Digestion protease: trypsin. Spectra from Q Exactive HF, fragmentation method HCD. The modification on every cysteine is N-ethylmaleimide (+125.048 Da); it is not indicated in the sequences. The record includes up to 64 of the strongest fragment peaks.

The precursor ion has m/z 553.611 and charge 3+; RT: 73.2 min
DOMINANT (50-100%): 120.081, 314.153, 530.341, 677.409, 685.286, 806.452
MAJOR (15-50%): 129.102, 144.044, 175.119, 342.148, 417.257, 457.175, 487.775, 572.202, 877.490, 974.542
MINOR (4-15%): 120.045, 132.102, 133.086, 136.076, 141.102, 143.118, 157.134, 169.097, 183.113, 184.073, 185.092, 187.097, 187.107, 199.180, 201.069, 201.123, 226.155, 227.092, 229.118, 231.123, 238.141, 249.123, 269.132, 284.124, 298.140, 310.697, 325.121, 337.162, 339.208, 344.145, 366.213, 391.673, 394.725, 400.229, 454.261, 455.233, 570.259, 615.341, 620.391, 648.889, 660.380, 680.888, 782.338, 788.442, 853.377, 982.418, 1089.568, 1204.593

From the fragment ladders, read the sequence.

Precursor neutral mass is 1657.811 Da (m/z 553.611, charge state 3+).

y series, read from the C-terminus, beginning at water plus a proton (19.018):
y1 175.119: +156.101 = R
y ion 417.257: +242.138 = a gap (could be E + L/I, or K + N, in either order)
y ion 530.341: +113.084 = L/I
y ion 677.409: +147.068 = F
y ion 806.452: +129.043 = E
y ion 877.490: +71.038 = A
y ion 974.542: +97.052 = P
y ion 1089.568: +115.026 = D
y ion 1204.593: +115.025 = D
MH+ - last y ion: 454.23 = residues not identified by this step

b ladder (N-terminus first), start = proton (1.007):
b2 342.148: +341.141 = a gap (could be C(+125.05) + L/I, in either order)
b3 455.233: +113.085 = L/I
b4 570.259: +115.026 = D
b5 685.286: +115.027 = D
b6 782.338: +97.052 = P
b7 853.377: +71.039 = A
b8 982.418: +129.041 = E

Together the steps give [341.141 Da]LDDPAEFL[242.138 Da]R, with each open stretch written as its mass. Each L may be isoleucine.

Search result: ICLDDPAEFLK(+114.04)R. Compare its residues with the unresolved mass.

IC(+125.05) accounts for the 341.141 gap (calc. 341.141).
K(+114.04) accounts for the 242.138 gap (calc. 242.138).
Peptide mass: 1657.813 Da (calculated).

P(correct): 99%
Peak assignments: 120.081: imm F; 141.102: internal PA-CO; 169.097: internal PA; 175.119: y1+; 201.123: internal LD-CO; 229.118: internal LD; 284.124: internal DPA; 298.140: internal PAE; 314.153: a2+; 339.208: y4++; 342.148: b2+; 344.145: internal LDD; 394.725: y5-H2O++; 400.229: y2-NH3+; 417.257: y2+; 455.233: b3+; 457.175: internal CLD; 487.775: y7++; 530.341: y3+; 570.259: b4+; 572.202: internal CLDD; 660.380: y4-NH3+; 677.409: y4+; 685.286: b5+; 782.338: b6+; 788.442: y5-H2O+; 806.452: y5+; 853.377: b7+; 877.490: y6+; 974.542: y7+; 982.418: b8+; 1089.568: y8+; 1204.593: y9+